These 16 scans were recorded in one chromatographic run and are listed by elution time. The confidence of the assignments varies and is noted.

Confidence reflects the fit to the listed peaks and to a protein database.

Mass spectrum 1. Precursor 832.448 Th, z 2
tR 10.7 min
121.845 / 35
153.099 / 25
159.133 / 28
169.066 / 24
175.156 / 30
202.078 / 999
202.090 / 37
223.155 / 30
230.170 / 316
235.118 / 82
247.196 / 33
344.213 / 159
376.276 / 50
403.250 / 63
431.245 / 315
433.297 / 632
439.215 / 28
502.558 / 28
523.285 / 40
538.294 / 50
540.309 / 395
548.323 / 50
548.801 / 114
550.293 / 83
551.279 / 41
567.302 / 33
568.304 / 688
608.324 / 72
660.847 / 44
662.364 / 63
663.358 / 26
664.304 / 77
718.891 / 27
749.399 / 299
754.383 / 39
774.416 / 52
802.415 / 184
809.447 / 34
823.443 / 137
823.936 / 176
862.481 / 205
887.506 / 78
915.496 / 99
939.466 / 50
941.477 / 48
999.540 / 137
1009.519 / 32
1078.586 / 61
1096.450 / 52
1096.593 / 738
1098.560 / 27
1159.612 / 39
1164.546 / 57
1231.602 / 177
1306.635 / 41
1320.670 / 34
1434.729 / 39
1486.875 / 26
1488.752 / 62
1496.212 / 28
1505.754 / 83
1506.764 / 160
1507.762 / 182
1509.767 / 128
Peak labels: y1 +K[+229.1629] 376.276, y2 +G 433.297, y3 +N[+0.9840] 548.323, y4 +N 662.364, y5 +S 749.399, y6 +L 862.481, y7 +H 999.540, y8 +P 1096.593, y8 2+ 548.801, y10 2+ +SH 660.847, b1 +[+229.1629]-N 344.213, b2 +S 431.245, b3 +H 568.304, b5 +PH 802.415, b6 +L 915.496, b9 +SNN[+0.9840] 1231.602, y8-H2O 1078.586, y9-H2O 2+ 608.324, b3-H2O 550.293, b3-NH3 551.279, b8-H2O 1098.560, a2 403.250, a3 540.309, a5 774.416, a6 887.506, parent-H2O 2+ 823.443, parent-NH3 2+ 823.936, int HP 235.118, int PHLSNN[+0.9840] 664.304, tag ion 230.170
Peptide candidates:
1. [+229.1629]-NSHPHLSNN[+0.9840]GK[+229.1629] (confidence 99%)
Modified residues: a TMT 6/10/11-plex tag on the N-terminus, deamidation on N9 and a TMT 6/10/11-plex tag on K11
Formula: C65[13C]8H116N20[15N]2O22
Monoisotopic mass: 1662.8844 Da
Measured neutral mass: 1662.881 Da

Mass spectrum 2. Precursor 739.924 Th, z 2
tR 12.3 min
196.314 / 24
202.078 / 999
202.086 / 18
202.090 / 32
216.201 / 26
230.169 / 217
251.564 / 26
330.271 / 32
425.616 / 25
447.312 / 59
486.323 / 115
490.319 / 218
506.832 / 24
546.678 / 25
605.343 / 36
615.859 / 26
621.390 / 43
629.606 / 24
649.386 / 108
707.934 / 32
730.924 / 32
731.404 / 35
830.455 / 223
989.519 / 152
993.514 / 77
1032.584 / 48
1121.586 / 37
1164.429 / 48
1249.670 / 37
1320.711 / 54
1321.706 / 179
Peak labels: y3 +GGK[+229.1629] 490.319, y4 +D 605.343, y6 +PQ 830.455, y7 +Y 993.514, y8 +Q 1121.586, b2 +K[+229.1629]Q 486.323, b3 +Y 649.386, b6 +PQD 989.519, a1 330.271, a3 621.390, parent-H2O 2+ 730.924, parent-NH3 2+ 731.404, tag ion 230.169
Peptide candidates:
1. K[+229.1629]QYPQDGGK[+229.1629] (confidence 75%)
2. something unlisted (confidence 25%)
Measured neutral mass: 1477.833 Da

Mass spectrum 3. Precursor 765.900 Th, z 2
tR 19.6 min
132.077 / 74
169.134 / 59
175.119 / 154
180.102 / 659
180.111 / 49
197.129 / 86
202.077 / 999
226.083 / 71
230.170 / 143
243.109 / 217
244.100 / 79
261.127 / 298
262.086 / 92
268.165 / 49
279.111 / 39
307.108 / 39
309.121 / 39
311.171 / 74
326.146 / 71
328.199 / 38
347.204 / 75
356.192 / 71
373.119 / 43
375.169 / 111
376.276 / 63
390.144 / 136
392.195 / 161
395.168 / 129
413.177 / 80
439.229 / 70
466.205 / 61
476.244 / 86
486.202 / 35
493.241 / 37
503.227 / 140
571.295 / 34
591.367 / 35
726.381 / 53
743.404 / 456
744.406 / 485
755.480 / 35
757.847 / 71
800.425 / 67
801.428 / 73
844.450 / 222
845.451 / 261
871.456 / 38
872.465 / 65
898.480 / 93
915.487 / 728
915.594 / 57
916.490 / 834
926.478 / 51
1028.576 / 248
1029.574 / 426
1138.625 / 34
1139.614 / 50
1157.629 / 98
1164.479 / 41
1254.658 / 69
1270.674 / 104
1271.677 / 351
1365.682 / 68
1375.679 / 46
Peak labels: y1 +R 175.119, y3 +TA 347.204, y4 +E 476.244, y7 +PAV 743.404, y8 +T 844.450, y9 +A 915.487, y10 +I 1028.576, y12 +NQ 1270.674, b2 +LM[+15.9949] 261.127, b3 +N 375.169, b4 +Q 503.227, y7-NH3 726.381, y11-H2O 1138.625, y11-NH3 1139.614, b2-CH4SO 197.129, b3-CH4SO 311.171, b4-CH4SO 439.229, b4-NH3 486.202, int PAV 268.165, int NQI 356.192, int M[+15.9949]NQ 390.144, y9 isotope 916.490
Peptide candidates:
1. LM[+15.9949]NQIATPAVETAR (confidence 99%)
Modified residues: oxidation on M2
Formula: C64H111N19O22S
Monoisotopic mass: 1529.7872 Da
Measured neutral mass: 1529.785 Da

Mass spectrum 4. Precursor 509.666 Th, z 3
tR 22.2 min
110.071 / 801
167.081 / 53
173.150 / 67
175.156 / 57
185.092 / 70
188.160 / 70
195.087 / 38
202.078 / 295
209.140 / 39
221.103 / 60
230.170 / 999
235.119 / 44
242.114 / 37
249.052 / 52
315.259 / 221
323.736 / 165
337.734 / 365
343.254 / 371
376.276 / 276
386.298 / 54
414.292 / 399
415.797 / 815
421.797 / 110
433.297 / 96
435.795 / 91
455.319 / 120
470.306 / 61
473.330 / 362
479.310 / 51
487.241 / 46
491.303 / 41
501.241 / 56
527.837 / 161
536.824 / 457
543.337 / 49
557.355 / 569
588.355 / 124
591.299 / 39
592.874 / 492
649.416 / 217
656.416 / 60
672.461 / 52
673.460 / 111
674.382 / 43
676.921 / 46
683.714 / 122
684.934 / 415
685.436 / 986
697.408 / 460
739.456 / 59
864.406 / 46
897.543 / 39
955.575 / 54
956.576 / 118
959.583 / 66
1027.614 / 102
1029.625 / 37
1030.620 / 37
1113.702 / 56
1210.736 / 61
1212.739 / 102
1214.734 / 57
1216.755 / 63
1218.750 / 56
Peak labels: y1 +K[+229.1629] 376.276, y2 +P 473.330, y3 2+ +K[+229.1629] 415.797, y6 +PAD 1113.702, y6 2+ 557.355, y7 2+ +A 592.874, b1 +[+229.1629]-I 343.254, b2 +A 414.292, b5 +PAD 697.408, b6 2+ +K[+229.1629] 527.837, y2-H2O 455.319, a1 315.259, a2 386.298, tag ion 230.170
Peptide candidates:
1. [+229.1629]-IAPADK[+229.1629]PK[+229.1629] (confidence 98%)
Modified residues: a TMT 6/10/11-plex tag on the N-terminus, a TMT 6/10/11-plex tag on K6 and a TMT 6/10/11-plex tag on K8
Formula: C62[13C]12H126N13[15N]3O17
Monoisotopic mass: 1525.9800 Da
Measured neutral mass: 1525.976 Da

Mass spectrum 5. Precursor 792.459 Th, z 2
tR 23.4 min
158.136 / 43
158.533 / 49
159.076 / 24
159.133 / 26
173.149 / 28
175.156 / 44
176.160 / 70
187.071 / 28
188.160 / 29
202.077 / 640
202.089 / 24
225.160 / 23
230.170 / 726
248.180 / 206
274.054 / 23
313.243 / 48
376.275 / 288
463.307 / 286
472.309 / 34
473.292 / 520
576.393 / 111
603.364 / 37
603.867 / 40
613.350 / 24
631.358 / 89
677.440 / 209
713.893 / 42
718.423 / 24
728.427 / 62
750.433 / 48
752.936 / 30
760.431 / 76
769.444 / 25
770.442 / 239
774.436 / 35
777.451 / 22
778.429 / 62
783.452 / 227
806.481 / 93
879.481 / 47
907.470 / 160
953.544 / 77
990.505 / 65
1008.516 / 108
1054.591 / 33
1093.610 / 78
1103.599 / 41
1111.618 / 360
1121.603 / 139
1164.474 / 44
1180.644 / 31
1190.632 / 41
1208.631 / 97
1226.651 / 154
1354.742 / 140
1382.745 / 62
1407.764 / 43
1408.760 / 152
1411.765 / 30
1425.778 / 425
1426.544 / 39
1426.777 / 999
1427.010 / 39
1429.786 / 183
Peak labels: y1 +K[+229.1629] 376.275, y2 +S 463.307, y3 +L 576.393, y4 +T 677.440, y5 +E 806.481, y6 +F 953.544, y7 +T 1054.591, y8 +G 1111.618, y9 +D 1226.651, b2 +K[+229.1629]D 473.292, b4 +GT 631.358, b5 +F 778.429, b6 +E 907.470, b7 +T 1008.516, b8 +L 1121.603, b9 +S 1208.631, y8-H2O 1093.610, b4-H2O 613.350, b7-H2O 990.505, b8-H2O 1103.599, b9-H2O 1190.632, a4 603.364, a5 750.433, a6 879.481, a9 1180.644, parent-H2O 2+ 783.452, int GT 159.076, tag ion 230.170
Peptide candidates:
1. K[+229.1629]DGTFETLSK[+229.1629] (confidence 80%)
2. [+229.1629]-KDGTFETLSK[+229.1629] (confidence 15%)
Measured neutral mass: 1582.903 Da

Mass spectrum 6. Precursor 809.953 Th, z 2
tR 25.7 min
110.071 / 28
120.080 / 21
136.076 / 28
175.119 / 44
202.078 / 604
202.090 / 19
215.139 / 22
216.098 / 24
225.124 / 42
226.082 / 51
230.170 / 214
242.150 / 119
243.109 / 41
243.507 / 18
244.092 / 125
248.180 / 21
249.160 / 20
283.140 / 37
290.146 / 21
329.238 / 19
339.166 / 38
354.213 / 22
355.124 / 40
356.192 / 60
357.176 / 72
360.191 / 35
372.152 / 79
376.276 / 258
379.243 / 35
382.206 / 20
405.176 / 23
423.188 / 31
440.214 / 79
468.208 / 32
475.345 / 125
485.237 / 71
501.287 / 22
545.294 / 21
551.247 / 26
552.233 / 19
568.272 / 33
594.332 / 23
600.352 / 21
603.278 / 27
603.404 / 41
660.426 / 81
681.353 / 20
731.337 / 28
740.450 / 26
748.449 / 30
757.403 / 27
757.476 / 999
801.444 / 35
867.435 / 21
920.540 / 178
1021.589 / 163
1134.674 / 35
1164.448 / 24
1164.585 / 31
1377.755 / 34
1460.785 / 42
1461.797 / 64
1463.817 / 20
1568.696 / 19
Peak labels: y1 +K[+229.1629] 376.276, y2 +V 475.345, y3 +Q 603.404, y4 +G 660.426, y5 +P 757.476, y6 +Y 920.540, y7 +T 1021.589, y8 +L 1134.674, y10 +NE 1377.755, b2 +IQ 242.150, b3 +N 356.192, b4 +E 485.237, y5-NH3 740.450, b2-NH3 225.124, b3-NH3 339.166, b4-NH3 468.208, b6-H2O 681.353, parent-NH3 2+ 801.444, int LT 215.139, int NE-CO 216.098, int NE-H2O 226.082, int QN 243.109, int NE 244.092, int PGQ 283.140, int NEL 357.176, int QNE 372.152, int PGQV 382.206, Y immonium 136.076, tag ion 230.170
Peptide candidates:
1. IQNELTYPGQVK[+229.1629] (confidence 99%)
Modified residues: a TMT 6/10/11-plex tag on K12
Formula: C70[13C]4H120N17[15N]O22
Monoisotopic mass: 1617.8929 Da
Measured neutral mass: 1617.891 Da

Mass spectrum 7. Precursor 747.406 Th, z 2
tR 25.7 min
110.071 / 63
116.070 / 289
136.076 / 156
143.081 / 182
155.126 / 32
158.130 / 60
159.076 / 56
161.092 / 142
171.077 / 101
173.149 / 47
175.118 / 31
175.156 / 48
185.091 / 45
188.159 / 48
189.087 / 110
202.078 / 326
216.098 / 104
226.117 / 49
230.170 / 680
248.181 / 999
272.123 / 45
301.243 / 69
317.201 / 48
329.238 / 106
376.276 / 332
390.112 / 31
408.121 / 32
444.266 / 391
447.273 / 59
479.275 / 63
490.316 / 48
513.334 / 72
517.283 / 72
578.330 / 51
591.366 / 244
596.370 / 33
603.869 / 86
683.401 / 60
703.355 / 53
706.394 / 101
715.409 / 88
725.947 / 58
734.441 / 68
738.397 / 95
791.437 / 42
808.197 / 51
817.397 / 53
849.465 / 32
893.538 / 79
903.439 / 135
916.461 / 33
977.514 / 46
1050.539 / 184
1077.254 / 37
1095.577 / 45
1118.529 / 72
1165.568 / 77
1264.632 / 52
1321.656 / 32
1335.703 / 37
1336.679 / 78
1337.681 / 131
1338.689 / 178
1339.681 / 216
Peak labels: y1 +K[+229.1629] 376.276, y3 +SD 578.330, y5 +NV 791.437, y6 +W 977.514, b1 +[+229.1629]-S 317.201, b3 +AE 517.283, b4 +W 703.355, b5 +N 817.397, b6 +V 916.461, b8 +SD 1118.529, parent-H2O 2+ 738.397, tag ion 230.170
Peptide candidates:
1. [+229.1629]-SAEWNVSDK[+229.1629] (confidence 70%)
2. something unlisted (confidence 30%)
Measured neutral mass: 1492.797 Da

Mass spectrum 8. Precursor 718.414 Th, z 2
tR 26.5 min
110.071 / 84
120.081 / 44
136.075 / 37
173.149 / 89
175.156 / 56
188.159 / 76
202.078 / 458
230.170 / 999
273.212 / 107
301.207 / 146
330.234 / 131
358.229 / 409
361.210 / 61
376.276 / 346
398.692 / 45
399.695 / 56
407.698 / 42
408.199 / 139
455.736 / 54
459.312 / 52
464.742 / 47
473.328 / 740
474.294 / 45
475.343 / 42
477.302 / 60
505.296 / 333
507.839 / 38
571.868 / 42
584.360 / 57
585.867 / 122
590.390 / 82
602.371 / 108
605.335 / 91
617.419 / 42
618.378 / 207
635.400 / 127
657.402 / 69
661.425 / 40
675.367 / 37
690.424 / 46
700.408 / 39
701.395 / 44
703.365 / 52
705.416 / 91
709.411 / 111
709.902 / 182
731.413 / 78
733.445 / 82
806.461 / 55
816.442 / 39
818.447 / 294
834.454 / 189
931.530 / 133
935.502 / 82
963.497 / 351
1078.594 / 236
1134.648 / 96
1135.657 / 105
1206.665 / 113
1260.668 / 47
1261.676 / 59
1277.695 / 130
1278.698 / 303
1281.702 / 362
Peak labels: y1 +K[+229.1629] 376.276, y2 +P 473.328, y3 +E 602.371, y4 +E 731.413, y5 +S 818.447, y6 +I 931.530, y7 +F 1078.594, b1 +[+229.1629]-Q 358.229, b2 +F 505.296, b3 +I 618.378, b4 +S 705.416, b5 +E 834.454, b6 +E 963.497, y3-H2O 584.360, b5-H2O 816.442, a1 330.234, a2 477.302, a3 590.390, a5 806.461, a6 935.502, parent-H2O 2+ 709.411, parent-NH3 2+ 709.902, F immonium 120.081, tag ion 230.170
Peptide candidates:
1. [+229.1629]-QFISEEPK[+229.1629] (confidence 99%)
Modified residues: a TMT 6/10/11-plex tag on the N-terminus and a TMT 6/10/11-plex tag on K8
Formula: C60[13C]8H108N12[15N]2O19
Monoisotopic mass: 1434.8124 Da
Measured neutral mass: 1434.813 Da

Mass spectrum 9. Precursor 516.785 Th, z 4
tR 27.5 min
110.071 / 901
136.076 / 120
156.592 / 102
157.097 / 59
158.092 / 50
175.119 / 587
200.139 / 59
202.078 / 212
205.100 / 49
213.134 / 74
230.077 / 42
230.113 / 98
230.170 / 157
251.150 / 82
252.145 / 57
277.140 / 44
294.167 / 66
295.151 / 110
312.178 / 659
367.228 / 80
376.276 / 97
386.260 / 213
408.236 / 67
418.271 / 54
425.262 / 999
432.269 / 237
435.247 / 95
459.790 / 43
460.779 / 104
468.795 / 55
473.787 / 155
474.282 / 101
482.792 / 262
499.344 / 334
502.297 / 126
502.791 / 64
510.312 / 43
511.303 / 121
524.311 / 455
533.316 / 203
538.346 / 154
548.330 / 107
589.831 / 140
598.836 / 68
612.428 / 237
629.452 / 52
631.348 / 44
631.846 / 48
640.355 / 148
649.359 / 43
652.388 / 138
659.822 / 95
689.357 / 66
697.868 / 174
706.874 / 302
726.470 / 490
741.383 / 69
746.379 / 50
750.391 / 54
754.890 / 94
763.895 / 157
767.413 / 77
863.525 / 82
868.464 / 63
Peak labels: y1 +R 175.119, y2 +H 312.178, y2 2+ 156.592, y3 +I 425.262, y3 2+ 213.134, y4 +I 538.346, y5 +N 652.388, y6 +N[+0.9840] 767.413, y7 +T 868.464, b2 +[+229.1629]-GV 386.260, b3 +L 499.344, b4 +I 612.428, b5 +N 726.470, b6 +H 863.525, b6 2+ 432.269, b7 2+ +T 482.792, b8 2+ +T 533.316, b9 2+ +M 598.836, b10 2+ +T 649.359, b11 2+ +N[+0.9840] 706.874, b12 2+ +N 763.895, y1-NH3 158.092, y2-H2O 294.167, y2-NH3 295.151, y3-NH3 408.236, y6-NH3 750.391, b7-H2O 2+ 473.787, b7-NH3 2+ 474.282, b8-H2O 2+ 524.311, b9-H2O 2+ 589.831, b10-H2O 2+ 640.355, b11-H2O 2+ 697.868, b12-H2O 2+ 754.890, int N[+0.9840]N 230.077, int IH 251.150, H immonium 110.071, tag ion 230.170
Peptide candidates:
1. [+229.1629]-GVLINHTTMTN[+0.9840]NIIHR (confidence 98%)
Modified residues: a TMT 6/10/11-plex tag on the N-terminus and deamidation on N11
Formula: C86[13C]4H151N26[15N]O26S
Monoisotopic mass: 2063.1149 Da
Measured neutral mass: 2063.111 Da

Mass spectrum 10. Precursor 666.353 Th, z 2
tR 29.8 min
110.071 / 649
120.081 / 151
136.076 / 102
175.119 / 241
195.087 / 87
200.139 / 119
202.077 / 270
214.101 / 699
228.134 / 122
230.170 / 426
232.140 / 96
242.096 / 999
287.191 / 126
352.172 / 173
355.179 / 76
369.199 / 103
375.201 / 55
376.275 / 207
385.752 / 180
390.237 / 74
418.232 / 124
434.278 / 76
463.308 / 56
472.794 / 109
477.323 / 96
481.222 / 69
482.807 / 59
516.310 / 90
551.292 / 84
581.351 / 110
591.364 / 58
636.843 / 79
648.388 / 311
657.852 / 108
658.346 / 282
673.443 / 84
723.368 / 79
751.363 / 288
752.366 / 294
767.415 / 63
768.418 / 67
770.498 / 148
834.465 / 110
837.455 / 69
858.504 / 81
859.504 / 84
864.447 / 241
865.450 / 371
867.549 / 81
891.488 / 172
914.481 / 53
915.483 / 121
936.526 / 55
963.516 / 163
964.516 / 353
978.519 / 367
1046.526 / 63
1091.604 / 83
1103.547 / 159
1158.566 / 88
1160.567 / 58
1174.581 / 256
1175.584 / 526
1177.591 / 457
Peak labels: y1 +R 175.119, y2 +G 232.140, y3 +H 369.199, y5 +LV 581.351, y7 +GE 767.415, y8 +F 914.481, b1 +[+229.1629]-G 287.191, b2 +M 418.232, b5 +FGE 751.363, b6 +L 864.447, b7 +V 963.516, y3-NH3 352.172, y7-H2O 2+ 375.201, a2 390.237, a5 723.368, H immonium 110.071, F immonium 120.081, tag ion 230.170
Peptide candidates:
1. [+229.1629]-GMFGELVHGR (confidence 90%)
Modified residues: a TMT 6/10/11-plex tag on the N-terminus
Formula: C56[13C]4H95N16[15N]O15S
Monoisotopic mass: 1330.7019 Da
Measured neutral mass: 1330.691 Da

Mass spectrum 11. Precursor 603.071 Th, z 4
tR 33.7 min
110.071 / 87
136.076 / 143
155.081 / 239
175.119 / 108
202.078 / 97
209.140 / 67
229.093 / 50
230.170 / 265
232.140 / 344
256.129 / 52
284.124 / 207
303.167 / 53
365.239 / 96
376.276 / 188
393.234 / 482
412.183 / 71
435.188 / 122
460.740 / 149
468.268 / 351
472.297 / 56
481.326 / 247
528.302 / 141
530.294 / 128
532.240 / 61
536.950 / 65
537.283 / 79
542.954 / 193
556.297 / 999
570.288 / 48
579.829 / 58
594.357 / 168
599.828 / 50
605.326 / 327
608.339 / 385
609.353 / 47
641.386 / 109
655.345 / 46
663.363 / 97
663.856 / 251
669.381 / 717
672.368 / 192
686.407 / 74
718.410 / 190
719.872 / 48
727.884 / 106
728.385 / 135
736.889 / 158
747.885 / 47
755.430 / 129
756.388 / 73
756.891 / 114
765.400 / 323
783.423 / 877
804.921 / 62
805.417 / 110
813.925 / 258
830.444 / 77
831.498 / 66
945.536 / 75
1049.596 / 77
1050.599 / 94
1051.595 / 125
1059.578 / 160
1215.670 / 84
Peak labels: y1 +R 175.119, y2 +G 232.140, y9 1059.578, y9 2+ 530.294, y10 +R 1215.670, y10 2+ 608.339, y11 2+ +Q 672.368, y12 2+ +E 736.889, y13 2+ +G 765.400, y14 2+ +P 813.925, y14 3+ 542.954, b1 +[+229.1629]-Y 393.234, b2 +Y 556.297, b3 +L 669.381, b4 +N 783.423, y10-NH3 2+ 599.828, y11-NH3 2+ 663.856, y12-H2O 2+ 727.884, y12-NH3 2+ 728.385, y13-H2O 2+ 756.388, y13-NH3 2+ 756.891, y14-H2O 2+ 804.921, y14-NH3 2+ 805.417, a1 365.239, a2 528.302, a3 641.386, a4 755.430, int PG 155.081, int NN 229.093, int PGE 284.124, int PGEQ 412.183, H immonium 110.071, Y immonium 136.076, tag ion 230.170
Peptide candidates:
1. [+229.1629]-YYLNPGEQRVNNLLHHGR (confidence 75%)
2. something unlisted (confidence 25%)
Measured neutral mass: 2408.255 Da

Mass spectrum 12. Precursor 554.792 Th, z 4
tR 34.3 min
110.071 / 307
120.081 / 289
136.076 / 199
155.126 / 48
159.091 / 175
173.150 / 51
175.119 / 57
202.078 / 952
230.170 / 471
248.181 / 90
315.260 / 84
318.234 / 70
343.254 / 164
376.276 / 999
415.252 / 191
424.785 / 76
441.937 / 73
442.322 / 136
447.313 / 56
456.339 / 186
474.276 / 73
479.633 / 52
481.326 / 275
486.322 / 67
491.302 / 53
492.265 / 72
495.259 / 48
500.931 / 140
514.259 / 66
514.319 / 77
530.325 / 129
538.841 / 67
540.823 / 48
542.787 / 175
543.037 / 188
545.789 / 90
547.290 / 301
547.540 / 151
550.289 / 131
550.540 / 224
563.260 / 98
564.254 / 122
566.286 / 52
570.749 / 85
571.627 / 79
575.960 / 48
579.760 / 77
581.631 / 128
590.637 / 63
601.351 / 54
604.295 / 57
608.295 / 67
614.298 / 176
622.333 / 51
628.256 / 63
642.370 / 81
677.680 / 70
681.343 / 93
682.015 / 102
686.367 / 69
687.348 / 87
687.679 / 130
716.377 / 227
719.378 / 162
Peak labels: y1 +K[+229.1629] 376.276, y2 +D 491.302, y3 2+ +K[+229.1629] 424.785, y4 2+ +I 481.326, y5 2+ +D 538.841, y6 2+ +E[+37.9469] 622.333, y8 3+ +AW 500.931, b2 +[+229.1629]-AN 415.252, b3 +V 514.319, b4 +S 601.351, b5 +D 716.377, y2-NH3 474.276, y5-NH3 2+ 530.325, a3 486.322, parent-H2O 4+ 550.289, parent-NH3 4+ 550.540, W immonium 159.091, tag ion 230.170
Peptide candidates:
1. [+229.1629]-ANVSDAWEDIK[+229.1629]DK[+229.1629] and a calcium ion in place of two protons (+37.947 Da), position not fixed by the fragments (confidence 90%)
Measured neutral mass: 2215.139 Da

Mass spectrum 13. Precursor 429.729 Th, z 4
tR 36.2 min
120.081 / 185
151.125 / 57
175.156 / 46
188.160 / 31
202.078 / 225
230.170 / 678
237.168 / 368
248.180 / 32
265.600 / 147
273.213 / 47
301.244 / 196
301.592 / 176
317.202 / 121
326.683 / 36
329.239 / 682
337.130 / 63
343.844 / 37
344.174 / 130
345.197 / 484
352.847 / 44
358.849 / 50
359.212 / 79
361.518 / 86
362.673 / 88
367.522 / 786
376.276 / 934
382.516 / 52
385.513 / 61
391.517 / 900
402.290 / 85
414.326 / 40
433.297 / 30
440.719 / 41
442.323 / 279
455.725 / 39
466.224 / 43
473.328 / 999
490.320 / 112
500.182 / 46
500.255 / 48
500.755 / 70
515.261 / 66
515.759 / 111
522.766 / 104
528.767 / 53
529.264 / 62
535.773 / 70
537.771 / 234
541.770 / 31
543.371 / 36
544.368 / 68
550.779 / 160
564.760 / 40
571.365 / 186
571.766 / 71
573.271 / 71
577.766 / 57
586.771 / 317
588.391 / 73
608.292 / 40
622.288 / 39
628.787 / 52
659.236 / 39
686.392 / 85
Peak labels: none
Peptide candidates: no reliable match
Measured neutral mass: 1714.887 Da

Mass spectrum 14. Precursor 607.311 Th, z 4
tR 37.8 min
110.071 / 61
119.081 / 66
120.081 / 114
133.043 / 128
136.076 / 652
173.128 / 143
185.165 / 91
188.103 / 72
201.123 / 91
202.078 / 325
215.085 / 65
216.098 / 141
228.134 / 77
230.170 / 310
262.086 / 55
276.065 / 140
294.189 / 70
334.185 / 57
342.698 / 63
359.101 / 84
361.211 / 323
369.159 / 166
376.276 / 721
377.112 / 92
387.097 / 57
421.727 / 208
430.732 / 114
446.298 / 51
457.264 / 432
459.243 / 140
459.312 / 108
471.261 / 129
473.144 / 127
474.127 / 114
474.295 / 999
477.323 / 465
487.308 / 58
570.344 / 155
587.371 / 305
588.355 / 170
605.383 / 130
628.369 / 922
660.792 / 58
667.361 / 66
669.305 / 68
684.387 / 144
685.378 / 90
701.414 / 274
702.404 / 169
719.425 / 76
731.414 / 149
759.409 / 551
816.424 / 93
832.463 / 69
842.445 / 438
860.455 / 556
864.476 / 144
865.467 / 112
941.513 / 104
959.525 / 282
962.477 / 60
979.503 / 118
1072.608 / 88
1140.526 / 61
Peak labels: none
Peptide candidates: no peptide assigned
Measured neutral mass: 2425.215 Da

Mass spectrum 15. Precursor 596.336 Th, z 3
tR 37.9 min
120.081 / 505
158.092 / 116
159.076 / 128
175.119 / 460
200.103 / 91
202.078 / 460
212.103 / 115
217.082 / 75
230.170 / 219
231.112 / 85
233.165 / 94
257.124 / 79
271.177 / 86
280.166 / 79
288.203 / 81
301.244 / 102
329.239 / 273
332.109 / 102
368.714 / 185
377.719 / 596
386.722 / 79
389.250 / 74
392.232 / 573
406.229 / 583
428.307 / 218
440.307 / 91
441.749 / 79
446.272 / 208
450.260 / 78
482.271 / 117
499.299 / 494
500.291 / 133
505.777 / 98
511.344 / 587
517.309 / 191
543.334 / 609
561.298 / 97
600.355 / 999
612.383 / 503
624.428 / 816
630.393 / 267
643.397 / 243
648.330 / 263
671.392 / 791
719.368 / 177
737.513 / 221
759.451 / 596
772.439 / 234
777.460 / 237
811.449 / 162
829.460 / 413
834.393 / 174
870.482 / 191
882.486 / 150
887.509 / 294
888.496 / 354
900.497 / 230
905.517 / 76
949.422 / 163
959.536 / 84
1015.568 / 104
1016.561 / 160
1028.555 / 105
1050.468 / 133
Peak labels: none
Peptide candidates: no confident match
Measured neutral mass: 1785.986 Da

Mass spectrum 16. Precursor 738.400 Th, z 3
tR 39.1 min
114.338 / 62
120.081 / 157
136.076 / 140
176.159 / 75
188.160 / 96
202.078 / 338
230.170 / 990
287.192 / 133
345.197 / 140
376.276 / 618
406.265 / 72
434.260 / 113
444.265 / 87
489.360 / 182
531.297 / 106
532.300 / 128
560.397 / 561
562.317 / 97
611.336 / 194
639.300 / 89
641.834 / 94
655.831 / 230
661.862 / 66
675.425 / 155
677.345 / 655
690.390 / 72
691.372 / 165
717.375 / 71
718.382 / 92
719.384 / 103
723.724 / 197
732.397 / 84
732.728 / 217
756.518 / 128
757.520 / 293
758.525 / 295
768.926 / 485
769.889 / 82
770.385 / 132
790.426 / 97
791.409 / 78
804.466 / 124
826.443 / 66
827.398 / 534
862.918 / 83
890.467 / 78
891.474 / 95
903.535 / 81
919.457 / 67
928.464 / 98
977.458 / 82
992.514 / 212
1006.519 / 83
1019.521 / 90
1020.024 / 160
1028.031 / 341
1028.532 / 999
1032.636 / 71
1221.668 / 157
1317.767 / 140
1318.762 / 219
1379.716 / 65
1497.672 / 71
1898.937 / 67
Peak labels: none
Peptide candidates: not identified
Measured neutral mass: 2212.178 Da

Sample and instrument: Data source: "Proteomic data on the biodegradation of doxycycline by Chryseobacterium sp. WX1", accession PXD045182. Sample: Chryseobacterium sp. P567. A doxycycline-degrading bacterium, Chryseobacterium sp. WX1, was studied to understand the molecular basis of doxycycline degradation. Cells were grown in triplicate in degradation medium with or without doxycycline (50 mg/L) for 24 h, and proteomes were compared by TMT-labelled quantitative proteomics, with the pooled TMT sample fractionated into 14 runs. The sample: strain: WX1; material: cells; time: 24 h; medium: doxycycline degradation medium. The protein sample was treated with trypsin for digestion. MS/MS on Orbitrap Exploris 480, fragmentation by HCD.